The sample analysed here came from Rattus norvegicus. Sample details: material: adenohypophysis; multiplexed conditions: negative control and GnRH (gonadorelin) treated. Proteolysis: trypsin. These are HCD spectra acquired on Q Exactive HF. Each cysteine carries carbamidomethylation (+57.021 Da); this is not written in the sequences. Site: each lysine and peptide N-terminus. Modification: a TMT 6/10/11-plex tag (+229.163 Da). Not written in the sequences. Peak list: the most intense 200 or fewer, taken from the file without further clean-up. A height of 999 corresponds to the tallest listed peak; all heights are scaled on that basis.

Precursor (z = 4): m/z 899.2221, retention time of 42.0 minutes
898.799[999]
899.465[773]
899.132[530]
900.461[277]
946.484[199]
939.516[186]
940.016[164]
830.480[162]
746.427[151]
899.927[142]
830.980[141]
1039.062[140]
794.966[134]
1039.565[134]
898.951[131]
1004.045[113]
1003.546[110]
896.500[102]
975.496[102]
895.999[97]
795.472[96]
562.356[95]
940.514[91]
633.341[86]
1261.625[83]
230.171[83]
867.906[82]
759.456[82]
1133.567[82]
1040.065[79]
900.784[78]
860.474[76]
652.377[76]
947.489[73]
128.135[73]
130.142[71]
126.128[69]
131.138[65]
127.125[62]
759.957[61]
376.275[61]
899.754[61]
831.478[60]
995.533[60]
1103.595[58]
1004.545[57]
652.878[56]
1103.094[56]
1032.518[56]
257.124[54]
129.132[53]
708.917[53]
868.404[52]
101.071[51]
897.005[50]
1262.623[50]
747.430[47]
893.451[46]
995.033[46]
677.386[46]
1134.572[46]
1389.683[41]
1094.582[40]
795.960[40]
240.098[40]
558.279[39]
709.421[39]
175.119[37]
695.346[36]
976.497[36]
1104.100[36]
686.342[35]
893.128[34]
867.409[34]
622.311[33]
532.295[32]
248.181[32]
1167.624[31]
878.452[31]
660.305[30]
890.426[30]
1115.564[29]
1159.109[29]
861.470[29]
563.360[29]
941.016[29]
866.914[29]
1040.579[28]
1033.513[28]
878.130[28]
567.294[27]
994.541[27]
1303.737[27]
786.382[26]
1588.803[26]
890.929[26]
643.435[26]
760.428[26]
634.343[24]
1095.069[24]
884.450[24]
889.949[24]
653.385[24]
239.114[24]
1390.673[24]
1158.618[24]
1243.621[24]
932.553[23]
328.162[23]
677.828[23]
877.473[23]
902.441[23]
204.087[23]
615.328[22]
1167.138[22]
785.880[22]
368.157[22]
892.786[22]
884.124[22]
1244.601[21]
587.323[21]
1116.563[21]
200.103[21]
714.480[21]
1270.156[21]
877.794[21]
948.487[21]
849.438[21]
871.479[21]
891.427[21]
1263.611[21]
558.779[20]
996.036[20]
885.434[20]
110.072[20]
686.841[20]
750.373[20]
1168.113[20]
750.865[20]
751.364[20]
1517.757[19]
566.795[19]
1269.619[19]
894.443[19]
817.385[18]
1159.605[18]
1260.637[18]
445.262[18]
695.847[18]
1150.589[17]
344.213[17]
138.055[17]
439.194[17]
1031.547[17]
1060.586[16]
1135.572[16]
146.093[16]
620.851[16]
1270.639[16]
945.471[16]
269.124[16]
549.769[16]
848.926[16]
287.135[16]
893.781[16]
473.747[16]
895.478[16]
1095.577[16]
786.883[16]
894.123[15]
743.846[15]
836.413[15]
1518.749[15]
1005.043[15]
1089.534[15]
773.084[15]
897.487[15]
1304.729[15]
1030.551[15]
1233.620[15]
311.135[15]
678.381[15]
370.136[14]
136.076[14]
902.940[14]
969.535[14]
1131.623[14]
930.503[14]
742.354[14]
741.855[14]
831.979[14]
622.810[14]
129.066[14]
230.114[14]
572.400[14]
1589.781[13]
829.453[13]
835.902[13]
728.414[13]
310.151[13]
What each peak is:
m/z 376.28: y1 +K
m/z 562.36: y2 +W
m/z 677.39: y3 +D
m/z 849.44: y5 +GD
m/z 946.48: y6 +P
m/z 473.75: y6^2+
m/z 1303.74: y7 +K
m/z 652.38: y7^2+
m/z 708.92: y8^2+ +I
m/z 794.97: y10^2+ +AT
m/z 830.48: y11^2+ +A
m/z 896.00: y12^2+ +M
m/z 939.52: y13^2+ +S
m/z 1003.55: y14^2+ +Q
m/z 1039.06: y15^2+ +A
m/z 1103.09: y16^2+ +Q
m/z 344.21: b1 +N
m/z 445.26: b2 +T
m/z 532.30: b3 +S
m/z 633.34: b4 +T
m/z 746.43: b5 +I
m/z 860.47: b6 +N
m/z 975.50: b7 +N(+0.98)
m/z 1032.52: b8 +G
m/z 1133.57: b9 +T
m/z 1261.63: b10 +Q
m/z 1389.68: b11 +Q
m/z 1517.76: b12 +Q
m/z 930.50: y13-H2O^2+
m/z 994.54: y14-H2O^2+
m/z 995.03: y14-NH3^2+
m/z 1030.55: y15-NH3^2+
m/z 1094.58: y16-NH3^2+
m/z 1158.62: y17-NH3^2+
m/z 615.33: b4-H2O
m/z 728.41: b5-H2O
m/z 1115.56: b9-H2O
m/z 1243.62: b10-H2O
m/z 1244.60: b10-NH3
m/z 200.10: int(QA)
m/z 230.11: int(TQ)
m/z 257.12: int(QQ)
m/z 269.12: int(GTQ-H2O)
m/z 287.14: int(GTQ)
m/z 328.16: int(QQA)
m/z 572.40: int(TIK)
m/z 643.44: int(ATIK)
m/z 101.07: Imm-Q
m/z 230.17: intact tag
m/z 126.13: reporter ion
m/z 127.13: reporter ion
m/z 128.14: reporter ion
m/z 129.13: reporter ion
m/z 130.14: reporter ion
m/z 131.14: reporter ion
m/z 563.36: y2 iso1
m/z 634.34: b4 iso1
m/z 652.88: y7^2+ iso1
m/z 653.39: y7^2+ iso2
m/z 709.42: y8^2+ iso1
m/z 747.43: b5 iso1
m/z 795.47: y10^2+ iso1
m/z 830.98: y11^2+ iso1
m/z 831.48: y11^2+ iso2
m/z 831.98: y11^2+ iso3
m/z 861.47: b6 iso1
m/z 896.50: y12^2+ iso1
m/z 897.01: y12^2+ iso2
m/z 940.02: y13^2+ iso1
m/z 940.51: y13^2+ iso2
m/z 941.02: y13^2+ iso3
m/z 947.49: y6 iso1
m/z 948.49: y6 iso2
m/z 976.50: b7 iso1
m/z 995.53: y14-NH3^2+ iso1
m/z 996.04: y14-NH3^2+ iso2
m/z 1004.05: y14^2+ iso1
m/z 1004.55: y14^2+ iso2
m/z 1005.04: y14^2+ iso3
m/z 1033.51: b8 iso1
m/z 1039.57: y15^2+ iso1
m/z 1040.07: y15^2+ iso2
m/z 1103.60: y16^2+ iso1
m/z 1104.10: y16^2+ iso2
m/z 1116.56: b9-H2O iso1
m/z 1134.57: b9 iso1
m/z 1135.57: b9 iso2
m/z 1159.11: y17-NH3^2+ iso1
m/z 1159.61: y17-NH3^2+ iso2
m/z 1262.62: b10 iso1
m/z 1304.73: y7 iso1
m/z 1518.75: b12 iso1
Proposed peptide: NTSTINN(+0.98)GTQQQAQSMAATIKPGDDWK (firm, 99%)
Mods: deamidation on N7
Chemical formula: C144[13C]12H252N39[15N]3O52S
Intensity explained: 49%
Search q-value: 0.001